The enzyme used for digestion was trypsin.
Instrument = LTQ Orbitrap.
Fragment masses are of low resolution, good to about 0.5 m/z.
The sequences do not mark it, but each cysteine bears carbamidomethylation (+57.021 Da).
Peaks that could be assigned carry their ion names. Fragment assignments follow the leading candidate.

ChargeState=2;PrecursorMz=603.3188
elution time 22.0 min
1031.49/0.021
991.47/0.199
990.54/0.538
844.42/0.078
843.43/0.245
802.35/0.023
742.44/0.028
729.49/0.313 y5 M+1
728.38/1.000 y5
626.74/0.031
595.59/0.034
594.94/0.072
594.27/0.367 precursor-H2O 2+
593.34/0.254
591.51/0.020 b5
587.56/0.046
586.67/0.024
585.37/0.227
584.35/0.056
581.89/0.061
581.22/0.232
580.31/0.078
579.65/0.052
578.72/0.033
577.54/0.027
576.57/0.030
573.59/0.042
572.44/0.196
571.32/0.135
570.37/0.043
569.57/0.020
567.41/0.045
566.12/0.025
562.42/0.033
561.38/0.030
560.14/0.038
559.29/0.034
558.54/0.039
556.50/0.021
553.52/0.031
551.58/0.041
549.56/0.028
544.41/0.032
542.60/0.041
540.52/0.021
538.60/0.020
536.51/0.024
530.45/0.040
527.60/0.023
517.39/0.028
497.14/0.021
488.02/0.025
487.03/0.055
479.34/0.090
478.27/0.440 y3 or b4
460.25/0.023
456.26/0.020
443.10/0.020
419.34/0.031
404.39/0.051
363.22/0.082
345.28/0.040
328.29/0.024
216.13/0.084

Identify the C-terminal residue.
R, arginine.

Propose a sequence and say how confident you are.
{"SSFRIHRM(ox)R": "95%"}

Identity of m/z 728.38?
The signal at m/z 728.38 is annotated y5: the last 5 residues (IHRMR), charge 1+.

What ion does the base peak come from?
m/z: 728.38 | Ion: y5 | Description: the last 5 residues (IHRMR), charge 1+